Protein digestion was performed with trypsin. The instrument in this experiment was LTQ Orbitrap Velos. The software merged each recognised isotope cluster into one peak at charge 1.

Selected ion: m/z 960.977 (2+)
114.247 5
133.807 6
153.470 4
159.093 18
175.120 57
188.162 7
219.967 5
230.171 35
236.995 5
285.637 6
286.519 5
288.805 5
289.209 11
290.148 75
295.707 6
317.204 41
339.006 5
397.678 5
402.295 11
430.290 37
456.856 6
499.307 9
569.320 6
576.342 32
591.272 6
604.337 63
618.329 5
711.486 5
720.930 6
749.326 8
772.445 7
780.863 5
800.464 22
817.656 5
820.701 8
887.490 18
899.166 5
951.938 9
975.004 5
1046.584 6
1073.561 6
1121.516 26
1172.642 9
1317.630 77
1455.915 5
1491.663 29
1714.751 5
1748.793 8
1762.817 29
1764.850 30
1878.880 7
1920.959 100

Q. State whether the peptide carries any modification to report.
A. Yes - a TMT 6/10/11-plex tag on the N-terminus and propionamide on C3.

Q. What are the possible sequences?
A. [TMT6plex]-SLC[Propionamide]PVSWVSAWDDR
Reliability: 99%
Alternative assignments: none found

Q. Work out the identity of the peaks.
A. imm W at 159.093; y1 at 175.120; tag ion at 230.171; a1 at 289.209; y2 at 290.148; b1 at 317.204; a2 at 402.295; b2 at 430.290; a3 at 576.342; b3 at 604.337; y6 at 749.326; b5 at 800.464; b6 at 887.490; y9 at 1121.516; b8 at 1172.642; y11 at 1317.630; p at 1920.959

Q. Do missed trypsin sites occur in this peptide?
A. The peptide contains none.

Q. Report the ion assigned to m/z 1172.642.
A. The annotation at m/z 1172.642 is b8, which stands for the first 8 residues (SLCPVSWV), charge 1+.

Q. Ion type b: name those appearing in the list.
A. b1, b2, b3, b5, b6 and b8.